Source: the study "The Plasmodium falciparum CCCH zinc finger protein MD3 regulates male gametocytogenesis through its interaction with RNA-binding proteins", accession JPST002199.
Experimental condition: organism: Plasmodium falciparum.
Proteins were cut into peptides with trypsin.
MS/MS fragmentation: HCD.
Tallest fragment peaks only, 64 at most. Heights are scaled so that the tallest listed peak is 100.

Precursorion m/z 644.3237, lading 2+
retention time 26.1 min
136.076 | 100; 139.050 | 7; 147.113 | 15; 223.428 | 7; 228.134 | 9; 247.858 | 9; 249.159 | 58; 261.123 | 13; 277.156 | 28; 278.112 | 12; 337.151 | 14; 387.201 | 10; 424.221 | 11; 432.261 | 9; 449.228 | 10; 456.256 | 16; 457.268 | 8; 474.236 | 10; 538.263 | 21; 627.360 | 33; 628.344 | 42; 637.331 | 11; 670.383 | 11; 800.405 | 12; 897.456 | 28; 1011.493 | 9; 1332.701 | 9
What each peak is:
136.076	imm(Y)
249.159	a2
897.456	y7
277.156	b2
538.263	y4
147.113	y1
261.123	PY internal
800.405	y6
278.112	NY internal
637.331	y5
424.221	y3
449.228	y7++
474.236	NPYV internal
1011.493	y8
228.134	LN internal
Top hit: YLNPYVNYNK (very high, 99%)
Molecular formula: C61H86N14O17 | Precursor error: +2.6 ppm | Bond coverage: 7 of 9 | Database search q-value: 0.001 | Order taken from the database: Y1-L2, Y8-N9